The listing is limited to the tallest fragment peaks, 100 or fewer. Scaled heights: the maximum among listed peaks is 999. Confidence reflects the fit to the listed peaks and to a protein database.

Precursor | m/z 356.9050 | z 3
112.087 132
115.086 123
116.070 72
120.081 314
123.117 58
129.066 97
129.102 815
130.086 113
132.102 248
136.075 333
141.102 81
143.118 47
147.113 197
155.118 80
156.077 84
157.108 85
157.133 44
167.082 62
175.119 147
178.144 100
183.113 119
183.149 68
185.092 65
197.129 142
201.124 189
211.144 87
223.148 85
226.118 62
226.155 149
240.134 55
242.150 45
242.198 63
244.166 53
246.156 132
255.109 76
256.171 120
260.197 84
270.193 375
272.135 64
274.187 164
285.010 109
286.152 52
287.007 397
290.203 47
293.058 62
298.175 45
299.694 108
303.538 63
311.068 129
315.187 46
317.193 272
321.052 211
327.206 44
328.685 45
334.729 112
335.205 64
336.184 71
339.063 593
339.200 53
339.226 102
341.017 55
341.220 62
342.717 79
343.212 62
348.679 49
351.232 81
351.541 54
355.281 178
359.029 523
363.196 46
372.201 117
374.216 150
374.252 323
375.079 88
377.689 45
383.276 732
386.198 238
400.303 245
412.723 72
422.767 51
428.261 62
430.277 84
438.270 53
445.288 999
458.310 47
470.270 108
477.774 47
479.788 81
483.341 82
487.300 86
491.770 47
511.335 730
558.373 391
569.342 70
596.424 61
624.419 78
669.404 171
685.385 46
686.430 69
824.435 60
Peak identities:
112.087: immonium R-NH3
129.102: y1-H2O
130.086: y1-NH3
147.113: y1
223.148: y4++
242.198: a2
256.171: b4++
270.193: b2
335.205: y6-NH3++
339.226: b6-H2O++
351.232: prec-NH3+++
355.281: a3
374.252: y3
383.276: b3
428.261: y4-NH3
445.288: y4
483.341: a4
511.335: b4
558.373: y5
596.424: a5
624.419: b5
669.404: y6-NH3
686.430: y6
Candidate sequences:
1. RLIQIAARK | 99%
Theoretical neutral mass: 1067.6927 Da | Bond coverage: 6 of 8 | Protein match: Heterogeneous nuclear ribonucleoprotein U-like protein 1 (HNRNPUL1, Q9BUJ2) | Species: Homo sapiens | Observed mass: 1067.693 Da | Stretches of unproven order: R1-L2, A7-R8

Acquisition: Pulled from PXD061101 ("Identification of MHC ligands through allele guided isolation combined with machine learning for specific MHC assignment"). The sample was prepared from Homo sapiens. Recorded for this sample: strain: LP-1; material: cell line MHC class I immunopeptides; extract: sequential acetonitrile elution (mix). Proteolytic digestion was not part of the sample preparation. Instrument and fragmentation method: Q Exactive, HCD.